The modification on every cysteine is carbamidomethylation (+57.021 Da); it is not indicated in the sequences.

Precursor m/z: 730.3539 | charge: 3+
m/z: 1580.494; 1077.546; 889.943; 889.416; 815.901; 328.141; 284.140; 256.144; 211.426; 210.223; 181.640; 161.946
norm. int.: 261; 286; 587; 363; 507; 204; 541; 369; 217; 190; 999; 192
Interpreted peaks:
- 1077.546: y_10
- 815.901: y_15++
- 889.416: y_16++ +F
- 284.140: b_2 +PW
- 256.144: a_2
Shortlist:
#1 PWQFPNNIDKLESDGATEK, 60%
#2 another sequence or form, 40%
Measured neutral mass: 2188.040 Da

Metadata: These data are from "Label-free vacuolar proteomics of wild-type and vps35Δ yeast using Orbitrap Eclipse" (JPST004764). The origin of the sample is Saccharomyces cerevisiae. Experimental condition: strain: BY4741; material: isolated vacuoles; genotype: vps35 deletion; time: stationary phase. Protease: trypsin. Peptides were fragmented with HCD and the spectra were recorded on Orbitrap Eclipse.